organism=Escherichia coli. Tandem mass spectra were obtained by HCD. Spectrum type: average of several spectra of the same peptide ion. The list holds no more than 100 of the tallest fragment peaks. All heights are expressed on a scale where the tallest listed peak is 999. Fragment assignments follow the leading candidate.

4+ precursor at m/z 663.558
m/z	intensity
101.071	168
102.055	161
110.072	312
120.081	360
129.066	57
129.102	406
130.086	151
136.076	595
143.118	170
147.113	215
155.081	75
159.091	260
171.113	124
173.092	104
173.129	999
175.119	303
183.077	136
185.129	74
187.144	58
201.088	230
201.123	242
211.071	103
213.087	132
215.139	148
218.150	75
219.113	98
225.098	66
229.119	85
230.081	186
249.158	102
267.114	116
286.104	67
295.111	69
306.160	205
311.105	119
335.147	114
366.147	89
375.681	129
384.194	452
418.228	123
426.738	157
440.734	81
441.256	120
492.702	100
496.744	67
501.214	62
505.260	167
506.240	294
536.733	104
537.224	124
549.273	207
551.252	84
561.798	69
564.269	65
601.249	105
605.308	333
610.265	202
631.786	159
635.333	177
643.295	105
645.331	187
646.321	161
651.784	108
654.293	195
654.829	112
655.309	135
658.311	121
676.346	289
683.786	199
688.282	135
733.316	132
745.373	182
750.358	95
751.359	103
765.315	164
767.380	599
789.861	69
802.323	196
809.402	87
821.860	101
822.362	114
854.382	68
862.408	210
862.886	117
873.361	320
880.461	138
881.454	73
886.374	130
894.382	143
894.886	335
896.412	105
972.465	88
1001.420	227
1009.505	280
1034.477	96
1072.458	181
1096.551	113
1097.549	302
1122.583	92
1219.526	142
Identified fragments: 101.071 = imm Q | 102.055 = imm E | 110.072 = imm H | 120.081 = imm F | 136.076 = imm Y | 143.118 = a2 | 171.113 = b2 | 175.119 = y1 | 201.088 = y4(3+) | 201.123 = internal-DI-CO | 219.113 = internal-FA | 229.119 = internal-DI | 230.081 = internal-ND | 267.114 = internal-M[+15.9949]F-CO | 295.111 = internal-M[+15.9949]F | 311.105 = internal-YM[+15.9949] | 335.147 = y2 | 366.147 = internal-M[+15.9949]FA | 375.681 = b7-NH3(2+) | 384.194 = b7(2+) | 440.734 = b8(2+) | 441.256 = b4 | 492.702 = y8-NH3(2+) | 496.744 = b9-NH3(2+) | 501.214 = y8(2+) | 505.260 = b9(2+) | 536.733 = y9(2+) | 561.798 = b10(2+) | 601.249 = y4 | 610.265 = y10(2+) | 651.784 = y11-CH4SO(2+) | 683.786 = y11(2+) | 688.282 = y5 | 733.316 = y12-CH4SO(2+) | 750.358 = b7-NH3 | 765.315 = y12(2+) | 767.380 = b7 | 789.861 = y13-CH4SO(2+) | 802.323 = y6 | 821.860 = y13(2+) | 822.362 = y13(2+) 13C | 854.382 = y14-CH4SO(2+) | 873.361 = y7 | 880.461 = b8 | 881.454 = b8 13C | 886.374 = y14(2+) | 1001.420 = y8 | 1009.505 = b9 | 1072.458 = y9 | 1122.583 = b10 | 1219.526 = y10
Peptide call: LGRNPNDIELYM[+15.9949]FAQANSEHC[+57.0215]R (99%)
PTMs: oxidation on M12 and carbamidomethylation on C21
Formula: C111H171N35O37S2
Share of listed intensity explained: 51%
Backbone bonds with an ion: 16 of 21
Source protein: Phosphoribosylformylglycinamidine synthase (purL, P15254)
Taxon: Escherichia coli
Residues whose order the peaks leave open: L1-G2, R3-N4, P5-D7, E19-H20